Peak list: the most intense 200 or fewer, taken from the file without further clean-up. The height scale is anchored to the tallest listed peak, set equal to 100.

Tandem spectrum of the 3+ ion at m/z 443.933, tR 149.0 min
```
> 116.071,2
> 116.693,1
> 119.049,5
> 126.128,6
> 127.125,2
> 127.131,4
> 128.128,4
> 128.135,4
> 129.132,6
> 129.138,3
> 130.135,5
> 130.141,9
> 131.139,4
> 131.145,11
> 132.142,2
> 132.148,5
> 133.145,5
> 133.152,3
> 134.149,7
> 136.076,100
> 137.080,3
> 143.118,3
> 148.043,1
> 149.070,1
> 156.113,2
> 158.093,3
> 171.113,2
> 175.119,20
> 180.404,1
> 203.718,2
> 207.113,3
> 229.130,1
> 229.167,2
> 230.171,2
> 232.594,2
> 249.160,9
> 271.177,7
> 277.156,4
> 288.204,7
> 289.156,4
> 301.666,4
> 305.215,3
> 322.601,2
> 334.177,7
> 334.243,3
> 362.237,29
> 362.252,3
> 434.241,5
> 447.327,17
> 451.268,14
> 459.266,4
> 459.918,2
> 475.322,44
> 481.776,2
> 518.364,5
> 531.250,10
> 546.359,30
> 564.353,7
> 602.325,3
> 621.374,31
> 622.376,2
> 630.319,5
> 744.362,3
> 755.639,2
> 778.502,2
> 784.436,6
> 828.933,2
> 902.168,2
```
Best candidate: (tmtpro)-GLAYGLYLR
ID confidence: 0.99
Modified residues: a TMTpro tag on the N-terminus; Molecular formula: C57[13C]7H101N13[15N]2O15; Monoisotopic mass: 1328.7777 Da; Matched intensity: 86%; Cleavages seen: 8 of 8; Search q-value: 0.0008; Protein match: PITH domain-containing protein 1 (Pithd1, Q8BWR2); Protein positions: 26-34; Precursor neutral mass: 1328.777 Da
Annotation: 126.128 [reporter ion]; 127.125 [reporter ion]; 127.131 [reporter ion]; 128.128 [reporter ion]; 128.135 [reporter ion]; 129.132 [reporter ion]; 129.138 [reporter ion]; 130.135 [reporter ion]; 130.141 [reporter ion]; 131.139 [reporter ion]; 131.145 [reporter ion]; 132.142 [reporter ion]; 132.148 [reporter ion]; 133.145 [reporter ion]; 133.152 [reporter ion]; 134.149 [reporter ion]; 136.076 [imm(Y)]; 137.080 [imm(Y) isotope]; 143.118 [int. GL-CO]; 158.093 [y(1)-NH3]; 171.113 [int. GL]; 175.119 [y(1)]; 249.160 [int. LY-CO]; 271.177 [y(2)-NH3]; 277.156 [int. LY]; 288.204 [y(2)]; 305.215 [intact tag]; 334.177 [int. YGL]; 334.243 [a(1)]; 362.237 [b(1)]; 434.241 [y(3)-NH3]; 447.327 [a(2)]; 451.268 [y(3)]; 475.322 [b(2)]; 518.364 [a(3)]; 546.359 [b(3)]; 564.353 [y(4)]; 621.374 [y(5)]; 622.376 [y(5) isotope]; 784.436 [y(6)]

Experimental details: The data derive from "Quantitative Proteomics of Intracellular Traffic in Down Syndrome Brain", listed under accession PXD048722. The sample analysed here came from Mus musculus. The study asks whether chronic fluoxetine treatment in young adulthood changes the synaptic proteome of the cerebral cortex in the Ts65Dn Down syndrome mouse model compared with euploid littermates. Male trisomic and euploid mice received fluoxetine or water from 28 to 88 days of age (4 per group), and synaptic fractions were compared by multiplexed quantitative proteomics. Conditions of this sample: strain: Ts65Dn x B6C3F1 offspring; material: cerebral cortex synaptic fraction; extract: Triton-insoluble synaptic fraction. Proteolysis: trypsin. Source instrument: Orbitrap Fusion.